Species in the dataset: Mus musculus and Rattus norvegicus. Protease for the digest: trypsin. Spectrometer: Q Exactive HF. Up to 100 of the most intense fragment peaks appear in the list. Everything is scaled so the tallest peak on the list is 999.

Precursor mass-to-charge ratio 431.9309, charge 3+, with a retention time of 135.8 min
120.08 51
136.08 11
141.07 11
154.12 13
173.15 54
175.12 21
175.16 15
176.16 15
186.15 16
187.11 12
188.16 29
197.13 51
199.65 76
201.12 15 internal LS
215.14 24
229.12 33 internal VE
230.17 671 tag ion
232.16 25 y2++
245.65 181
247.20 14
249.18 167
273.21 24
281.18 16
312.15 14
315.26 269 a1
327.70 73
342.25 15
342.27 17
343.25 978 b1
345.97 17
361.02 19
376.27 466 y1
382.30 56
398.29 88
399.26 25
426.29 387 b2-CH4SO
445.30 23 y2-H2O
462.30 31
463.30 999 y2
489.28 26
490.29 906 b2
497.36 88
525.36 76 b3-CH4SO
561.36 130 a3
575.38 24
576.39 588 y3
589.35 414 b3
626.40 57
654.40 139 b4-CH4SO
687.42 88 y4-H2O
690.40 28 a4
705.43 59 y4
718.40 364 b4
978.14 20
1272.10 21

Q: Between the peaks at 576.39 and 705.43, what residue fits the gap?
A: Difference 129.04, in line with glutamate (E) (residue mass 129.04).

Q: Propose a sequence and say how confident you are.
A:
- (+229.16)-LM(+15.99)VELSK(+229.16): confident

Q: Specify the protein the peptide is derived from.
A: T-complex protein 1 subunit epsilon (Cct5, P80316, Mus musculus), residues 90 to 96 (not unique: other genes encoding it, 2).

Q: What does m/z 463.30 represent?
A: At m/z 463.30: y2, corresponding to the last 2 residues (SK), charge 1+.